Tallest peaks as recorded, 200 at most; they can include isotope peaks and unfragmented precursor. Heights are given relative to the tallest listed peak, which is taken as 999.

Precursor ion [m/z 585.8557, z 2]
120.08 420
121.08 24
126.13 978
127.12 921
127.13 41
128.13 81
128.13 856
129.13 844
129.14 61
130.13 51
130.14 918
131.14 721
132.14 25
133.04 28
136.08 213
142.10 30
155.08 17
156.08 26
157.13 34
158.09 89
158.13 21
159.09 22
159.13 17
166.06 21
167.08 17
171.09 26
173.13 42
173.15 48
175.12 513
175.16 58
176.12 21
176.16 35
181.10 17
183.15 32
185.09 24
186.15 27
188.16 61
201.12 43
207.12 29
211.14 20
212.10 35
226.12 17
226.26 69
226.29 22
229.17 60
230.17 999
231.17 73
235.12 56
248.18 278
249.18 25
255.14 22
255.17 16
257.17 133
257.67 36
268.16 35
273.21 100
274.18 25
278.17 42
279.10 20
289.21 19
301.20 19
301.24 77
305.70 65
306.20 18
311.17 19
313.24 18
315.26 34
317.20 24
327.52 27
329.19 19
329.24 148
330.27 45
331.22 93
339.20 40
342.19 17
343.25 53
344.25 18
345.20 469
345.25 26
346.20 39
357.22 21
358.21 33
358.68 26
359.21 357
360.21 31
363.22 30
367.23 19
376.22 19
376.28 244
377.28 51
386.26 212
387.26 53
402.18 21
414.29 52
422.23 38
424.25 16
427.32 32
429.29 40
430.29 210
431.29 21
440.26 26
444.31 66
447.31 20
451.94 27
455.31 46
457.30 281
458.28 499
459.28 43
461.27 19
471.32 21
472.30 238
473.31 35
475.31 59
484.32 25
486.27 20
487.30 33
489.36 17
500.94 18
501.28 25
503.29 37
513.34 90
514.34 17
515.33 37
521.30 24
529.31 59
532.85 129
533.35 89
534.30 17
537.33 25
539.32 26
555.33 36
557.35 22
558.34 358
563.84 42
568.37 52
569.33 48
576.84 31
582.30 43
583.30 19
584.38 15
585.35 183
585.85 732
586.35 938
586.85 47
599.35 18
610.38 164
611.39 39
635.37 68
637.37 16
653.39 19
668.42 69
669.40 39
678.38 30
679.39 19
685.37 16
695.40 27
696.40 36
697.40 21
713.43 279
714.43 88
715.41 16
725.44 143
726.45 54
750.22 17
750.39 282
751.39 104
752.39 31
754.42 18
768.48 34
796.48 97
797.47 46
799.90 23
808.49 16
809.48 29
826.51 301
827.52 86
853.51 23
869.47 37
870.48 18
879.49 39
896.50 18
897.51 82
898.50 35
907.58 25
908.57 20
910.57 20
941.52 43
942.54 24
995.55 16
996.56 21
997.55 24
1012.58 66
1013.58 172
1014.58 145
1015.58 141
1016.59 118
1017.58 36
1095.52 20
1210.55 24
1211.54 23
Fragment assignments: 126.13: reporter; 127.12: reporter; 127.13: reporter; 128.13: reporter; 128.13: reporter; 129.13: reporter; 129.14: reporter; 130.13: reporter; 130.14: reporter; 131.14: reporter; 132.14: reporter 13C; 158.09: y1-NH3; 175.12: y1; 176.12: y1 13C; 230.17: tag ion; 231.17: tag ion 13C; 268.16: int(PLG); 274.18: y2; 317.20: a1; 339.20: int(PLGA); 345.20: b1; 346.20: b1 13C; 357.22: y7++; 358.21: y3-NH3; 430.29: a2; 431.29: a2 13C; 458.28: b2; 486.27: y5-NH3; 503.29: y5; 537.33: b3-H2O; 539.32: int(PLGATV); 555.33: b3; 576.84: precursor-H2O++; 585.85: precursor++; 599.35: y6-NH3; 668.42: b4; 695.40: y7-H2O; 696.40: y7-NH3; 697.40: y7-NH3 13C; 713.43: y7; 714.43: y7 13C; 725.44: b5; 726.45: b5 13C; 768.48: a6; 796.48: b6; 808.49: y8-H2O; 809.48: y8-NH3; 826.51: y8; 827.52: y8 13C; 897.51: b7
Peptide: (tmt)-DIPLGATVR (0.99)
Modifications: a TMT 6/10/11-plex tag on the N-terminus
Formula: C49[13C]4H92N13[15N]O15
Monoisotopic mass: 1169.6971 Da
Matched intensity: 53%
Backbone bonds with an ion: 8 of 8
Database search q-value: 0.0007
Protein: Protein PALS1 (PALS1, Q8N3R9)
Protein positions: 264-272
Species: Homo sapiens
Precursor neutral mass: 1169.697 Da

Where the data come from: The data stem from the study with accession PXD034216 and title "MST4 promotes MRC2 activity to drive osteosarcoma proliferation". The origin of the sample is Homo sapiens. The peptides result from digestion with trypsin. Fragmentation by HCD; spectra measured on Orbitrap Fusion.